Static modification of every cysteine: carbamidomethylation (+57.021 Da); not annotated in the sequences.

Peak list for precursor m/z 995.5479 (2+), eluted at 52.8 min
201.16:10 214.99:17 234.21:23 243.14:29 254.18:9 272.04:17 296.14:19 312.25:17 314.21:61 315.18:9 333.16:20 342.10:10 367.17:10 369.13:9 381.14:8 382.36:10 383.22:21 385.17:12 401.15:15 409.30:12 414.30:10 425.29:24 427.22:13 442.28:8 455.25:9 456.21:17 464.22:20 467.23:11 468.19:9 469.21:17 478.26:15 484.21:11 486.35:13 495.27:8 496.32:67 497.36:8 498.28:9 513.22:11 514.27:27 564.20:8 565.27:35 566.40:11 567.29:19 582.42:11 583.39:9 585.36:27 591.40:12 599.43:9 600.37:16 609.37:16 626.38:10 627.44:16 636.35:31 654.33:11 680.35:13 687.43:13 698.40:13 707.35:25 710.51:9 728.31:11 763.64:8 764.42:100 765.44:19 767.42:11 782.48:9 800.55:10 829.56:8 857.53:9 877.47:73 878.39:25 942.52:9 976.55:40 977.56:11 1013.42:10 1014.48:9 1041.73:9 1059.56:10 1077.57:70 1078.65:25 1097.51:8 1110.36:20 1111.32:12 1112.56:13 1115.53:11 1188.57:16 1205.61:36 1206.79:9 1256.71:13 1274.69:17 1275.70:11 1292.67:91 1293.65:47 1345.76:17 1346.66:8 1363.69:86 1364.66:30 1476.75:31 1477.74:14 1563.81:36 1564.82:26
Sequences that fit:
#1 ELALSLASQTVLGAATMVSK, 99%
Molecular formula: C86H152N22O29S
Calculated monoisotopic mass: 1989.0816 Da
Mass error: -0.2 ppm
Intensity explained: 67%
Bond coverage: 17 of 19
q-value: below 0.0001
Marked peaks: y(8) = 764.42, y(13) = 1292.67, y(14) = 1363.69, y(9) = 877.47, y(11) = 1077.57, b(5)-H2O = 496.32, b(3) = 314.21, y(13) iso1 = 1293.65, y(10) = 976.55, y(12) = 1205.61, y(16) = 1563.81, y(5) = 565.27, y(6) = 636.35, y(15) = 1476.75, y(14) iso1 = 1364.66, b(2) = 243.14, b(5) = 514.27, y(16) iso1 = 1564.82, y(11) iso1 = 1078.65, y(7) = 707.35, y(9) iso1 = 878.39, y(2) = 234.21, y(3) = 333.16, y(4) = 464.22, y(8) iso1 = 765.44, b(3)-H2O = 296.14, y(13)-H2O = 1274.69, b(6) = 627.44, y(12)-NH3 = 1188.57, b(6)-H2O = 609.37, y(15) iso1 = 1477.74, b(7) = 698.40, b(7)-H2O = 680.35, a(5) = 486.35, b(4) = 427.22, b(4)-H2O = 409.30, b(8)-H2O = 767.42, y(10) iso1 = 977.56, y(5) iso1 = 566.40, y(13)-H2O iso1 = 1275.70, y(11)-H2O = 1059.56, y(12) iso1 = 1206.79, y(16)++ = 782.48, a(6) = 599.43, b(5)-H2O iso1 = 497.36

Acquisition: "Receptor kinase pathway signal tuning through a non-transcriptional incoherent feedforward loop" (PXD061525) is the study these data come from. The material is from Arabidopsis thaliana. The sample: treatment: CLE45 peptide; material: roots; dose: 20 nM; time: 3 h treatment; extract: anti-GFP immunoprecipitate, gel lane 15-250 kDa. Digestion: trypsin. Acquired on Orbitrap Fusion. MS2 resolution: low (0.5 m/z tolerance).